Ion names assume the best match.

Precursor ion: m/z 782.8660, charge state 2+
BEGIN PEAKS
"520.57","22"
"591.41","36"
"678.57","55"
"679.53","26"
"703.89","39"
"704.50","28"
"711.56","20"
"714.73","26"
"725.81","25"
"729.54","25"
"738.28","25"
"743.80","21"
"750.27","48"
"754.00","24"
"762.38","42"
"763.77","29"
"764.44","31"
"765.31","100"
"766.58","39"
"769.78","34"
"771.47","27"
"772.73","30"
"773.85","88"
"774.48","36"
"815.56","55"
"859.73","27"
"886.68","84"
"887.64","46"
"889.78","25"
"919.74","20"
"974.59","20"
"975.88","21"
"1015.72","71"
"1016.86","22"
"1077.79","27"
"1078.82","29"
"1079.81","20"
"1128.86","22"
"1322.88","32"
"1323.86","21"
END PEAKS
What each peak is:
- 520.57: y5
- 591.41: y6 +A
- 678.57: y7 +S
- 815.56: y8 +H
- 886.68: y9 +A
- 1015.72: y10 +E
- 1128.86: y11 +L
- 703.89: y13^2 +YD
- 679.53: b6
- 974.59: b9 +AHS
- 773.85: precursor-H2O^2
- 1016.86: y10 iso1
Possible peptides:
1) SAYDLEAHSAASNTK: 99%
Elemental formula: C65H101N19O26 | Precursor error: +0.6 ppm | Bonds covered: 8 of 14 | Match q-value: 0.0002 | Order taken from the database: S1-A2, Y3-D4, A11-K15

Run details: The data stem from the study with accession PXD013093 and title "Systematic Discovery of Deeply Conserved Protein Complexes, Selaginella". The material is from Selaginella moellendorffii. Peptides were generated by digestion with trypsin. Note that the instrument was Orbitrap Fusion Lumos. Low-resolution MS/MS; allow 0.5 m/z on fragment masses.